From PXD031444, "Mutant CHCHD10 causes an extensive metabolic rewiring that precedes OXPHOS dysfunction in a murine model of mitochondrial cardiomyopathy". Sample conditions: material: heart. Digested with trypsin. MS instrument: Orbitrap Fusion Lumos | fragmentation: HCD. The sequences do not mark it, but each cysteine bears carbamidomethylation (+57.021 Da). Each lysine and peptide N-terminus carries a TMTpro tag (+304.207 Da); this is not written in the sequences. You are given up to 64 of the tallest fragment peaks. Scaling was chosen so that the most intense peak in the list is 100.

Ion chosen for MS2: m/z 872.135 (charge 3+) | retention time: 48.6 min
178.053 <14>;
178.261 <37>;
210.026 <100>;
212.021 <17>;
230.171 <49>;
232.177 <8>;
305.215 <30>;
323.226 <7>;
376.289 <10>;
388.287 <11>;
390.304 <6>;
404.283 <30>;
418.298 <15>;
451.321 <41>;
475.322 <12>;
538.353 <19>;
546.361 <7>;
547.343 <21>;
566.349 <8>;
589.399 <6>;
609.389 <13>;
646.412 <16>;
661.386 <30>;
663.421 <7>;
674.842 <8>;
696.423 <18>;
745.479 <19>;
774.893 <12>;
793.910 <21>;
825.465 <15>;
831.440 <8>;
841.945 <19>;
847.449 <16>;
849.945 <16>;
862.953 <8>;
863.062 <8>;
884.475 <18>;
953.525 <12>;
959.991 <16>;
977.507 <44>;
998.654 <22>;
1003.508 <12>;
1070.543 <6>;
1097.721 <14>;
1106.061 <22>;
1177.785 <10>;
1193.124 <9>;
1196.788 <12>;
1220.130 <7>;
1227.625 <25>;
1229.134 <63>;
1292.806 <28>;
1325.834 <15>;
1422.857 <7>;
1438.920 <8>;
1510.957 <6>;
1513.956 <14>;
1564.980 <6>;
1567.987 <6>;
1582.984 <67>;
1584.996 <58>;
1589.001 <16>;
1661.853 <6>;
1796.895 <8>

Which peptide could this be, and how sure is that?
VAADGESREESLIQESASK (firm, 99%)

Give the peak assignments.
977.507,y15 2+
451.321,y1
404.283,b1
661.386,b4
305.215,tag ion
1106.061,y18 2+
538.353,y2
884.475,y13 2+
696.423,y4
847.449,b6
959.991,b15 2+
825.465,y5
609.389,y3
475.322,b2
774.893,b12 2+
953.525,y6
1003.508,b16 2+
376.289,a1
674.842,b10 2+
831.440,b13 2+
546.361,b3
1070.543,y17 2+

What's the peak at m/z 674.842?
The peak at m/z 674.842 is b10 2+: the first 10 residues (VAADGESREE), charge 2+.

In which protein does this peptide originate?
Protein bicaudal D homolog 2 (Bicd2, Q921C5), residues 92 to 110.